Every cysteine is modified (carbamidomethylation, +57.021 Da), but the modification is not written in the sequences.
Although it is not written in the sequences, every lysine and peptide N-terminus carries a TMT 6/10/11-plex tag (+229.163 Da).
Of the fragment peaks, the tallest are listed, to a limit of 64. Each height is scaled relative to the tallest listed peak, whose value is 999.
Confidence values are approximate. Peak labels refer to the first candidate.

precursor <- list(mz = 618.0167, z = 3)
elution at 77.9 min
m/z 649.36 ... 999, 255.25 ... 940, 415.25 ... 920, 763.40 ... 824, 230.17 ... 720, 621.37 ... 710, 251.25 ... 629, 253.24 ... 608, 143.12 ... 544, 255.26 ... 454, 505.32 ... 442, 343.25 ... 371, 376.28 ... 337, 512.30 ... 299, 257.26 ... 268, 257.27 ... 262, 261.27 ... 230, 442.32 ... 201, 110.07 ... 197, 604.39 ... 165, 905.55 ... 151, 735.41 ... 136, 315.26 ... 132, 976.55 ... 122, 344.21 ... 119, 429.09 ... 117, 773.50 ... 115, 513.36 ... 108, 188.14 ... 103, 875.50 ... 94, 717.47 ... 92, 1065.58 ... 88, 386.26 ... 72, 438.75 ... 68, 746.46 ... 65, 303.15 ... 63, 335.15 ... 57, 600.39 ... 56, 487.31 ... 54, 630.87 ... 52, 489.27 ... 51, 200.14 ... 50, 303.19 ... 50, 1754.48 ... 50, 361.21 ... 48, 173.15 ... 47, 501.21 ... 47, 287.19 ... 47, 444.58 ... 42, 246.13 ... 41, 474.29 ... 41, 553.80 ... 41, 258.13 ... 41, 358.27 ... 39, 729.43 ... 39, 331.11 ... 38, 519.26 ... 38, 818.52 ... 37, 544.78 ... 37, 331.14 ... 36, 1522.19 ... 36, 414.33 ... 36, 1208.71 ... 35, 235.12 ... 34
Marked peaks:
  110.07 imm. H
  230.17 whole tag
  344.21 b1
  358.27 y1-H2O
  376.28 y1
  415.25 b2
  438.75 b6(2+)
  487.31 y2-H2O
  489.27 b7(2+)
  505.32 y2
  512.30 b3
  544.78 b8-H2O(2+)
  553.80 b8(2+)
  600.39 y3-H2O
  621.37 a4
  649.36 b4
  729.43 y4-NH3
  735.41 a5
  746.46 y4
  763.40 b5
  875.50 y5
  976.55 y6
Top hit: NAPHNITEQLEK (near certain)
Modified residues: only the fixed ones; Precursor error: +1.4 ppm; Share of listed intensity explained: 49%; Backbone bonds with an ion: 10 of 11; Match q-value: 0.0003; Taxon: Cyprinodon variegatus; Measured neutral mass: 1851.028 Da

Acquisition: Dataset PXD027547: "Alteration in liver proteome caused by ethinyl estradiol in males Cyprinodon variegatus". This one is from Cyprinodon variegatus. Experimental condition: run type: fraction series; material: liver; sex: male; TMT mix: 5 ethinyl estradiol 100 ng/L pools and 5 solvent control (DMSO) pools; time: 7 days exposure. The proteins had been digested by trypsin. Acquired on LTQ Orbitrap Elite.